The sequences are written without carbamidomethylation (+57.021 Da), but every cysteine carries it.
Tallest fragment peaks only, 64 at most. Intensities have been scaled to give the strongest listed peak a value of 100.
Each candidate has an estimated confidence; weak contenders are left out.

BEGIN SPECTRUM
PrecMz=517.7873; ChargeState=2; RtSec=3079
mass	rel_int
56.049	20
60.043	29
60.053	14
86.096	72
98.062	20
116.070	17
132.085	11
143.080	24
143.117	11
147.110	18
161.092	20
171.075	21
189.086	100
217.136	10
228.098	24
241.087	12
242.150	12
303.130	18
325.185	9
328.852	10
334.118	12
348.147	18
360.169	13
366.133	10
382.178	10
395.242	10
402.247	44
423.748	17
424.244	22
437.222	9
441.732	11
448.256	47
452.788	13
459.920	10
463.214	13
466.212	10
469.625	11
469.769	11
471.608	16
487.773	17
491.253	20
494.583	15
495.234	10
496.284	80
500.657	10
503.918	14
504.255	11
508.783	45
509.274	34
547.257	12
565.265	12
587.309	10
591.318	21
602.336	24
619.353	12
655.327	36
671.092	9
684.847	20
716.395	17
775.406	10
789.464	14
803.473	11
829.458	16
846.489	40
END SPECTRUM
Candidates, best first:
  STGGLK[Carbamyl]GMLK [90%]
PTMs: carbamylation on K6
Elemental formula: C43H79N13O14S
Mass error: +1.0 ppm
Intensity explained: 45%
Bonds covered: 6 of 9
Protein: AIM24 family protein (HFX_1448, I3R4J6)
Protein positions: 55-64
Taxon: Haloferax mediterranei
Measured neutral mass: 1033.560 Da
Stretches of unproven order: S1-T2, G7-L9
Assignments:
147.110 → y_1+
448.256 → y_4+
619.353 → y_5+
789.464 → y_7+
395.242 → y_7++
846.489 → y_8+
423.748 → y_8++
189.086 → b_2+
303.130 → b_4+
587.309 → b_6+
602.336 → y_5-NH3+
829.458 → y_8-NH3+
171.075 → b_2-H2O+
228.098 → b_3-H2O+
161.092 → a_2+
508.783 → precursor-H2O++
509.274 → precursor-NH3++
360.169 → int K[Carbamyl]GM
60.043 → imm S
86.096 → imm L/I

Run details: Sample source (organism): Haloferax mediterranei ATCC 33500. Digestion protease: trypsin. These are CID spectra.